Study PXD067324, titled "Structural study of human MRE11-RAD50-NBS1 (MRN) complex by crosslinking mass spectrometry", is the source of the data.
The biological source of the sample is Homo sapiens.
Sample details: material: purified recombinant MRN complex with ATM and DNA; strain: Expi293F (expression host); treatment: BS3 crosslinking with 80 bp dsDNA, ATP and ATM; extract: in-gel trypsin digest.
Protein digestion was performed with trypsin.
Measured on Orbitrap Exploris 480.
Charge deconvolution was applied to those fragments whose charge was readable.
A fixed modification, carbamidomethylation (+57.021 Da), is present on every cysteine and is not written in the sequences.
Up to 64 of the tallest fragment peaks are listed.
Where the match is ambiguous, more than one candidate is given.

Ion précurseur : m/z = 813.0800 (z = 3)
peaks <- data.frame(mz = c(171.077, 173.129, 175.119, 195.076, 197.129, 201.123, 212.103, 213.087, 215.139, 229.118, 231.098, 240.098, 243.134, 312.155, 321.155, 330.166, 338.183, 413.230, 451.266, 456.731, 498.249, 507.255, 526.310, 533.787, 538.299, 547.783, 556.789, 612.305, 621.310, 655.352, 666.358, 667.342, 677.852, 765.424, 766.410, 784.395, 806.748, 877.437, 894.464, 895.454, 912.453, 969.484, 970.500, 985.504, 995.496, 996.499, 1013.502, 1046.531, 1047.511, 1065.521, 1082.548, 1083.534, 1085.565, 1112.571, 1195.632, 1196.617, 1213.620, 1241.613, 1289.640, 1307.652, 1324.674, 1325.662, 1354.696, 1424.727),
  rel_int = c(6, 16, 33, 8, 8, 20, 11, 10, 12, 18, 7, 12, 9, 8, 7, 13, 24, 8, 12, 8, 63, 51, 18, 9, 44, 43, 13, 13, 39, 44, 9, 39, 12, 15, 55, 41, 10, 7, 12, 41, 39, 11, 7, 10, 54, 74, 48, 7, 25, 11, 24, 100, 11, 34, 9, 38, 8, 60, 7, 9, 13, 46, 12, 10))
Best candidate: RQQLEEQTVELSTEVQ(+0.98)SLYR
Probability: 99%
Modifications: deamidation on Q16 | Monoisotopic mass: 2436.2132 Da | Mass error: +2.0 ppm | Share of listed intensity explained: 86% | Organism: Homo sapiens | Neutral mass: 2436.218 Da | Order not shown by the fragments: R1-Q3
Assignments: y1 = 175.119; y2 = 338.183; y3 = 451.266; y4 = 538.299; y5 = 667.342; y6 = 766.410; y7 = 895.454; y8 = 996.499; y9 = 1083.534; y10 = 1196.617; y11 = 1325.662; y12 = 1424.727; b3 = 413.230; b4 = 526.310; b5 = 655.352; b6 = 784.395; b7 = 912.453; b7(2+) = 456.731; b8 = 1013.502; b8(2+) = 507.255; b9 = 1112.571; b9(2+) = 556.789; b10 = 1241.613; b10(2+) = 621.310; b11 = 1354.696; b11(2+) = 677.852; y2-NH3 = 321.155; y7-H2O = 877.437; y9-H2O = 1065.521; y11-H2O = 1307.652; b8-H2O = 995.496; b8-H2O(2+) = 498.249; b9-H2O(2+) = 547.783; b10-H2O(2+) = 612.305; a8 = 985.504; a10 = 1213.620; internal TV-CO = 173.129; internal TV = 201.123; internal TE-H2O = 213.087; internal LE-CO = 215.139; internal VE = 229.118; internal TE = 231.098; internal LE = 243.134; internal TVE-H2O = 312.155; internal TVE = 330.166